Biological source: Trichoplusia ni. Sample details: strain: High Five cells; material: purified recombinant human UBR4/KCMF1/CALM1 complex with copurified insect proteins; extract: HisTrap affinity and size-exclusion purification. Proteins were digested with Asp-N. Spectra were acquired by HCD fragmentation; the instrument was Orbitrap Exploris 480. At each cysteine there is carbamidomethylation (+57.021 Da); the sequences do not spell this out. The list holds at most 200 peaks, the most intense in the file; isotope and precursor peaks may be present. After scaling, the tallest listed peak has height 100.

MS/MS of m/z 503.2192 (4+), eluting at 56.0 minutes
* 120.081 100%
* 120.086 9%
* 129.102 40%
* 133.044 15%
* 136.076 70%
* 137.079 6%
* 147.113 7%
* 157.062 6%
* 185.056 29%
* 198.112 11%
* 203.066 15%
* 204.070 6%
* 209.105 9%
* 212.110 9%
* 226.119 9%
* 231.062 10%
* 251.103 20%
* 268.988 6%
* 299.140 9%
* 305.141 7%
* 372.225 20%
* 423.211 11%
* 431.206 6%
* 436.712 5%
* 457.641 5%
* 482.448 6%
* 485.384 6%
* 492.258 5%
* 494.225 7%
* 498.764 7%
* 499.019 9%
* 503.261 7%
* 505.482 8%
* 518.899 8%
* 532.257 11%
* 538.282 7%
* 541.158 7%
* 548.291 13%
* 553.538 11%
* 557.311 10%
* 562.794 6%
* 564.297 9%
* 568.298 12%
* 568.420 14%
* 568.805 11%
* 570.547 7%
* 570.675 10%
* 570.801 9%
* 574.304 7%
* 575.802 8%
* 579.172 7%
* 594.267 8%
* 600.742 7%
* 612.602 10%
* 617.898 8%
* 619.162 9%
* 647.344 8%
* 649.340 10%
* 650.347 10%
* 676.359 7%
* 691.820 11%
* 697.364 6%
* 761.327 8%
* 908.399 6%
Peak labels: 120.081 imm(F), 129.102 y(1)-H2O, 133.044 imm(C(cam)), 136.076 imm(Y), 137.079 imm(Y) M+1, 147.113 y(1), 203.066 a(2), 231.062 b(2), 372.225 y(3), 532.257 y(4), 691.820 y(11)++, 761.327 y(6), 908.399 y(7)
Candidates:
1. DDYYAHSLHFNDCPQK: 0.90
Formula: C88H120N24O29S | Theoretical neutral mass: 2008.8374 Da | Precursor error: +5.1 ppm | Explained intensity: 41% | Bond coverage: 7 of 15 | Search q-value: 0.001 | Residues whose order the peaks leave open: Y3-A5, H6-H9, N11-D12, P14-Q15